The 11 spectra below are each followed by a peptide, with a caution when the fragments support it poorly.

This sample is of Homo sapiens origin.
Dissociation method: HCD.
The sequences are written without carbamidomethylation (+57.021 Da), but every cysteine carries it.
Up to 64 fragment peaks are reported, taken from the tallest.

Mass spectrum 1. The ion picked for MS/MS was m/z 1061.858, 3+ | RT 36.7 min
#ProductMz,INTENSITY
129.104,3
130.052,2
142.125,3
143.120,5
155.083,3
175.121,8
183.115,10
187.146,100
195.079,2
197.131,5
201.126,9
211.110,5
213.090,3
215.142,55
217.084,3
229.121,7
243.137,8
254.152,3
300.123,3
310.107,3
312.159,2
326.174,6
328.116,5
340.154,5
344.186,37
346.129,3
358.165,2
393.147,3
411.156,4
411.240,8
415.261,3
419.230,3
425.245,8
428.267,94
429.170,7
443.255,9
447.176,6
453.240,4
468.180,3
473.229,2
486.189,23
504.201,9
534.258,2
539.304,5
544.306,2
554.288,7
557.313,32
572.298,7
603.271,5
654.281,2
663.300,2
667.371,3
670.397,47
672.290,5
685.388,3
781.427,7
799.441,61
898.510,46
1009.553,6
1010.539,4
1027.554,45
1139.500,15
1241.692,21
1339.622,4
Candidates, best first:
#1 VVCDECPN(deam)VKLVNEERTLEVEIEPGVR | 35%
#2 VVCDECPNVKLVN(deam)EERTLEVEIEPGVR | 30%
#3 VVCDECPNVKLVNEERTLEVEIEPGVR selected as M+1 | 25%
Explained peaks for the first candidate: 155.083 is internal PG | 175.121 is y1 | 187.146 is internal TL-CO | 197.131 is internal TL-H2O | 201.126 is internal EV-CO | 211.110 is internal EV-H2O | 213.090 is internal PN(deam) | 215.142 is internal TL | 229.121 is internal EV | 243.137 is internal LE | 254.152 is internal PGV | 312.159 is internal PN(deam)V | 326.174 is internal TLE-H2O | 340.154 is internal EVE-H2O | 344.186 is internal TLE | 358.165 is internal EVE | 411.240 is y4-NH3 | 428.267 is y4 | 443.255 is internal TLEV | 539.304 is y5-H2O | 557.313 is y5 | 670.397 is y6 | 781.427 is y7-H2O | 799.441 is y7 | 898.510 is y8 | 1009.553 is y9-H2O | 1027.554 is y9 | 1241.692 is y11

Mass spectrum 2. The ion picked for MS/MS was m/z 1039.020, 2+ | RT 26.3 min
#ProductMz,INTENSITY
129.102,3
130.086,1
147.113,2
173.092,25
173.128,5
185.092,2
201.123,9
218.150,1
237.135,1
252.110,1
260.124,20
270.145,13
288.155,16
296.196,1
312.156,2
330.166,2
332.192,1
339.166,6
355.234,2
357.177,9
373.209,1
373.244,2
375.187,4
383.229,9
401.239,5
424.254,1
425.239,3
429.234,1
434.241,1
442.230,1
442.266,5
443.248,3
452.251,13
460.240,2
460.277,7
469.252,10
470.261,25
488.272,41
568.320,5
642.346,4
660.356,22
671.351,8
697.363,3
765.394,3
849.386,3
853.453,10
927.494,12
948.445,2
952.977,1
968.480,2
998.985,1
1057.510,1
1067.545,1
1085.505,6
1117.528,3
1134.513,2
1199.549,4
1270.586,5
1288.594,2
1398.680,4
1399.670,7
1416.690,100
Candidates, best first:
#1 (carb)-EVKFNWYVDGVEVHNAK | 90%
Explained peaks: 129.102 is y1-H2O | 130.086 is y1-NH3 | 147.113 is y1 | 201.123 is y2-NH3 | 218.150 is y2 | 332.192 is y3 | 469.252 is y4 | 568.320 is y5 | 697.363 is y6 | 853.453 is y8 | 968.480 is y9 | 1067.545 is y10 | 1398.680 is y12-H2O | 1399.670 is y12-NH3 | 1416.690 is y12

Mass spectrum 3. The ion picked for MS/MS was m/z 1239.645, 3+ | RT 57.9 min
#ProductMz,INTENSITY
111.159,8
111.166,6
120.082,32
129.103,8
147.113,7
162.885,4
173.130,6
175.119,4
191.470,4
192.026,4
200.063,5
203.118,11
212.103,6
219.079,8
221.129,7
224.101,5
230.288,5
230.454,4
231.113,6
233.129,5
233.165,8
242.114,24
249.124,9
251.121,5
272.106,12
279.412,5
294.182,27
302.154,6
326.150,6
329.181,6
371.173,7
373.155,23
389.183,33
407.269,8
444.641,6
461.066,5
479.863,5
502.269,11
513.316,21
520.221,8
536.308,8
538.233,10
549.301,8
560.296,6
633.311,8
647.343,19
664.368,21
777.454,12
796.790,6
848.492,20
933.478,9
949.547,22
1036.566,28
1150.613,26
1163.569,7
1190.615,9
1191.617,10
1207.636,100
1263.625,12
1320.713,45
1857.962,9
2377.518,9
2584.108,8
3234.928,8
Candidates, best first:
#1 PNNVKVAVCDIPPRGLKMASTFIGNSTAIQELFK selected as M+1 | 70%
#2 PNN(deam)VKVAVCDIPPRGLKMASTFIGNSTAIQELFK | 10%
#3 PNNVKVAVCDIPPR(cit)GLKMASTFIGNSTAIQELFK | 5%
Explained peaks for the first candidate: 120.082 is imm. F | 129.103 is y1-H2O | 147.113 is y1 | 212.103 is b2 | 221.129 is internal TF-CO | 231.113 is internal TF-H2O | 249.124 is internal TF | 294.182 is y2 | 326.150 is b3 | 407.269 is y3 | 536.308 is y4 | 647.343 is y5-NH3 | 664.368 is y5 | 777.454 is y6 | 848.492 is y7 | 949.547 is y8 | 1036.566 is y9 | 1150.613 is y10 | 1190.615 is y11-NH3 | 1191.617 is y11-NH3 iso1 | 1207.636 is y11 | 1320.713 is y12 | 1857.962 is y17

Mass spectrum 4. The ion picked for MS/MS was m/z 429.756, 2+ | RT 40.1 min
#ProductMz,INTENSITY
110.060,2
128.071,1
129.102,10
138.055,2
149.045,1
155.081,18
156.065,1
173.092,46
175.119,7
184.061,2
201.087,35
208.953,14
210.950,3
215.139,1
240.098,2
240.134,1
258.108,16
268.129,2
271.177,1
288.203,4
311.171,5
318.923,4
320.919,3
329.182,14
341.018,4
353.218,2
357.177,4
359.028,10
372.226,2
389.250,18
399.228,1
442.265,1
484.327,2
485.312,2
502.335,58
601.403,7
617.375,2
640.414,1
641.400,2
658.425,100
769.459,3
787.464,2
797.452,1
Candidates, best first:
#1 AEGVLTLR | 99%
Explained peaks: 173.092 is a2 | 175.119 is y1 | 201.087 is b2 | 215.139 is internal LT | 240.098 is b3-H2O | 258.108 is b3 | 271.177 is y2-NH3 | 288.203 is y2 | 329.182 is a4 | 357.177 is b4 | 372.226 is y3-NH3 | 389.250 is y3 | 484.327 is y4-H2O | 485.312 is y4-NH3 | 502.335 is y4 | 601.403 is y5 | 640.414 is y6-H2O | 641.400 is y6-NH3 | 658.425 is y6 | 769.459 is y7-H2O | 787.464 is y7

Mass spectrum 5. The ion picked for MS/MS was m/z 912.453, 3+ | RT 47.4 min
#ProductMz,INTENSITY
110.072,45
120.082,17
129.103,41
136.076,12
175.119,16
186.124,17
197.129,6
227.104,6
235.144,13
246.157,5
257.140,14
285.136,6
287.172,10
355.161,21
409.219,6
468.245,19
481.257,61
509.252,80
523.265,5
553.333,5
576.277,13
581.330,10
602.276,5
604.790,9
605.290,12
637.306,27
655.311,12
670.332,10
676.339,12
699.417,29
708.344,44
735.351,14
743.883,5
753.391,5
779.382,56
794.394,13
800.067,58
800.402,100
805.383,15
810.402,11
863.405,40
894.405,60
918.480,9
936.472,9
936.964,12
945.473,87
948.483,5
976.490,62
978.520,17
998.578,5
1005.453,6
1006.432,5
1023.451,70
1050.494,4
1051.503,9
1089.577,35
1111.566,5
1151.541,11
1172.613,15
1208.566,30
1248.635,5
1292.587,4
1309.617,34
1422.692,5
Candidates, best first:
#1 YRQLFHPEQLITGKEDAANNYAR selected as M+1 | 70%
#2 YRQ(deam)LFHPEQLITGKEDAANNYAR | 20%
Explained peaks for the first candidate: 110.072 is imm. H | 120.082 is imm. F | 136.076 is imm. Y | 175.119 is y1 | 186.124 is internal GK | 227.104 is internal PE | 246.157 is y2 | 257.140 is internal FH-CO | 285.136 is internal FH | 287.172 is internal TGK | 355.161 is internal PEQ | 409.219 is y3 | 468.245 is internal PEQL | 523.265 is y4 | 576.277 is y10(2+) | 581.330 is internal PEQLI | 604.790 is y11(2+) | 605.290 is y11(2+) iso1 | 637.306 is y5 | 655.311 is y12(2+) | 708.344 is y6 | 779.382 is y7 | 894.405 is y8 | 936.472 is y17-H2O(2+) | 936.964 is y17-NH3(2+) | 945.473 is y17(2+) | 1006.432 is y9-NH3 | 1023.451 is y9 | 1151.541 is y10 | 1208.566 is y11 | 1292.587 is y12-NH3 | 1309.617 is y12 | 1422.692 is y13

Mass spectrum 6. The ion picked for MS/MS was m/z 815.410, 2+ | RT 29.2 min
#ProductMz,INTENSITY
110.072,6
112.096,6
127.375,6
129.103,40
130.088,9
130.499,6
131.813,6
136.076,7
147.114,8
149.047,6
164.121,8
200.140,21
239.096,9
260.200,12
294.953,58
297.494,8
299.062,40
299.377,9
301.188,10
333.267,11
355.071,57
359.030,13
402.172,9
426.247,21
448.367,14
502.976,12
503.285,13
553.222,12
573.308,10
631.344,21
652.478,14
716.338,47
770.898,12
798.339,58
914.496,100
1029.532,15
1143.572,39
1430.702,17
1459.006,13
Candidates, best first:
#1 (carb)-RTWNDPSVQQDIK | 90%
Explained peaks: 129.103 is y1-H2O | 130.088 is y1-NH3 | 147.114 is y1 | 260.200 is y2 | 503.285 is y4 | 631.344 is y5 | 914.496 is y8 | 1029.532 is y9 | 1143.572 is y10 | 1430.702 is y12

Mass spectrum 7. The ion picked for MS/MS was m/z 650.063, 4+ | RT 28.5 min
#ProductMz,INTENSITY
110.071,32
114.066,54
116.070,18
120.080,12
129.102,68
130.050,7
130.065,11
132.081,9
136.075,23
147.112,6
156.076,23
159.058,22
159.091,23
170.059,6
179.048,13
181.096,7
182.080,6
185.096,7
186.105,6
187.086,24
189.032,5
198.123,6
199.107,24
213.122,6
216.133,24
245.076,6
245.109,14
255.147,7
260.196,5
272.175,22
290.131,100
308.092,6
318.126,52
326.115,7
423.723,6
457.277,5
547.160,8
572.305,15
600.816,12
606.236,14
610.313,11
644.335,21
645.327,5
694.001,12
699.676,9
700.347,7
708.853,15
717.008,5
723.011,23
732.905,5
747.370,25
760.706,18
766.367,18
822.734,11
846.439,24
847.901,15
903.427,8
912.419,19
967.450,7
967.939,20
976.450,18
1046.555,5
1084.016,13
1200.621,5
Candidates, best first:
#1 MWISKQEYDESGPSIVHRKCF | 99%
Explained peaks: 110.071 is imm. H | 120.080 is imm. F | 136.075 is imm. Y | 159.091 is imm. W | 198.123 is internal SK-H2O | 216.133 is internal SK | 245.076 is internal DE | 290.131 is a2 | 318.126 is b2 | 326.115 is y2 | 423.723 is y6(2+) | 457.277 is internal ISKQ | 572.305 is y9(2+) | 600.816 is y10(2+) | 610.313 is y4 | 644.335 is y11(2+) | 694.001 is y17(3+) | 700.347 is y12-NH3(2+) | 708.853 is y12(2+) | 723.011 is y18(3+) | 747.370 is y5 | 760.706 is y19(3+) | 766.367 is y13(2+) | 822.734 is y20(3+) | 846.439 is y6 | 847.901 is y14(2+) | 903.427 is b7 | 912.419 is y15(2+) | 967.450 is y16-H2O(2+) | 967.939 is y16-NH3(2+) | 976.450 is y16(2+) | 1046.555 is y8 | 1084.016 is y18(2+) | 1200.621 is y10

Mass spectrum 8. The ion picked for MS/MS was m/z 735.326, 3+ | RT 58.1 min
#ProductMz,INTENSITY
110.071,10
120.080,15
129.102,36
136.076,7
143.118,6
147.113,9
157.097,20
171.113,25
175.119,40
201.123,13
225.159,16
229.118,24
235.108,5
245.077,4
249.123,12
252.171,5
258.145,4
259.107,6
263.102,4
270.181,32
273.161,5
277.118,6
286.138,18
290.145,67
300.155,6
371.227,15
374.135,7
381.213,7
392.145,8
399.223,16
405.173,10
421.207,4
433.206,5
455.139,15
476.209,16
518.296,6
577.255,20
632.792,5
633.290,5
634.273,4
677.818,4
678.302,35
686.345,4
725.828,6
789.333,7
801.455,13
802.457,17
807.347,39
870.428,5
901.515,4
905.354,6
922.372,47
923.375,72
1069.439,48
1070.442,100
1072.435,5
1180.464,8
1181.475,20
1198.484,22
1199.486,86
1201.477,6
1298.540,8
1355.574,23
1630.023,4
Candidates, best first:
#1 TEISFQLGEEFDETTADDR selected as M+1 | 85%
#2 TEISFQ(deam)LGEEFDETTADDR | 5%
Explained peaks for the first candidate: 120.080 is imm. F | 175.119 is y1 | 290.145 is y2 | 300.155 is internal LGE | 374.135 is internal EFD-H2O | 392.145 is internal EFD | 405.173 is y3 | 476.209 is y4 | 577.255 is y5 | 678.302 is y6 | 789.333 is y7-H2O | 807.347 is y7 | 905.354 is y8-NH3 | 922.372 is y8 | 923.375 is y8 iso1 | 1069.439 is y9 | 1070.442 is y9 iso1 | 1180.464 is y10-H2O | 1181.475 is y10-H2O iso1 | 1198.484 is y10 | 1199.486 is y10 iso1

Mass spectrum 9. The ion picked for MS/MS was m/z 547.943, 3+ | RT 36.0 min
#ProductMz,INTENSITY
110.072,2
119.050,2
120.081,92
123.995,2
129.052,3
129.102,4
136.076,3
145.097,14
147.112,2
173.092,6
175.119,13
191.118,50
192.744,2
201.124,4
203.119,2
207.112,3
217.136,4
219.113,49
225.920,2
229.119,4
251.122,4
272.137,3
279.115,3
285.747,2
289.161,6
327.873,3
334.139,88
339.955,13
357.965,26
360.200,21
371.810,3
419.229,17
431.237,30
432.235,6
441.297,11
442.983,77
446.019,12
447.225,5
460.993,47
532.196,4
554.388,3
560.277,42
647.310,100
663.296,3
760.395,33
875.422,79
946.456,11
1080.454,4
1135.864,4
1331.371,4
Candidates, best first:
#1 (ac)-YKSKFADLSEAANR | 99%
Explained peaks: 120.081 is imm. F | 136.076 is imm. Y | 175.119 is y1 | 191.118 is internal FA-CO | 201.124 is internal LS | 219.113 is internal FA | 229.119 is internal DL | 272.137 is y2-NH3 | 289.161 is y2 | 334.139 is internal FAD | 360.200 is y3 | 431.237 is y4 | 447.225 is internal FADL | 560.277 is y5 | 647.310 is y6 | 760.395 is y7 | 875.422 is y8 | 946.456 is y9

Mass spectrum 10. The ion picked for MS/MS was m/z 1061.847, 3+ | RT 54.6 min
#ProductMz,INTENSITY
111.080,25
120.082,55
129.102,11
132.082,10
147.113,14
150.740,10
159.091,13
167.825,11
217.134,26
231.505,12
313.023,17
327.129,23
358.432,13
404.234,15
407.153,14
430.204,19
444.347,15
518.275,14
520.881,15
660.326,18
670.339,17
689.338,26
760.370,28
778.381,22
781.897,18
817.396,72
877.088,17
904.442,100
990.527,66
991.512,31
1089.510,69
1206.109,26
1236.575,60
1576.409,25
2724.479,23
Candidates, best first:
#1 (carb)-SVRSGPFGQIFRPDNFVFGQSGAGNNWAK | 90%
Explained peaks: 120.082 is imm. F | 129.102 is y1-H2O | 147.113 is y1 | 159.091 is imm. W | 327.129 is internal PDN | 404.234 is y3 | 518.275 is y4 | 689.338 is y6 | 760.370 is y7 | 817.396 is y8 | 904.442 is y9 | 1089.510 is y11 | 1236.575 is y12

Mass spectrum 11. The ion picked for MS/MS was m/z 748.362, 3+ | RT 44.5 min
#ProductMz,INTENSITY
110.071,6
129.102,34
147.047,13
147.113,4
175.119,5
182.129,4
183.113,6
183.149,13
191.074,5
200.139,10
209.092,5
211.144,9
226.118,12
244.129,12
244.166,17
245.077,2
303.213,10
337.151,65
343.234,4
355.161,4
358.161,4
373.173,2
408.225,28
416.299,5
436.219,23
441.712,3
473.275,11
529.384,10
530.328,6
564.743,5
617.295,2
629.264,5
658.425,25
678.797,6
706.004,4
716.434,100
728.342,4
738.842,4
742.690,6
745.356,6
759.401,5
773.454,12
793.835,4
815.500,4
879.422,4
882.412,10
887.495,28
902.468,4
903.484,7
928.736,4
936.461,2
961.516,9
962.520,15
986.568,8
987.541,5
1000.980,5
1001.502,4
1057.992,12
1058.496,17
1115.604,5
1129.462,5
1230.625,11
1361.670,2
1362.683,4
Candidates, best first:
#1 KDELMQHMDEVNDELIRK | 99%
Explained peaks: 110.071 is imm. H | 129.102 is y1-H2O | 147.113 is y1 | 200.139 is y3-NH3(2+) | 226.118 is b2-H2O | 244.129 is b2 | 303.213 is y2 | 355.161 is b3-H2O | 358.161 is internal DEL | 373.173 is b3 | 416.299 is y3 | 441.712 is b7(2+) | 529.384 is y4 | 564.743 is b9(2+) | 617.295 is b5 | 629.264 is b10(2+) | 658.425 is y5 | 678.797 is b11(2+) | 742.690 is precursor-NH3(3+) | 745.356 is b6 | 773.454 is y6 | 879.422 is y14(2+) | 882.412 is b7 | 887.495 is y7 | 986.568 is y8 | 1057.992 is y17(2+) | 1058.496 is y17(2+) iso1 | 1115.604 is y9 | 1230.625 is y10 | 1361.670 is y11 | 1362.683 is y11 iso1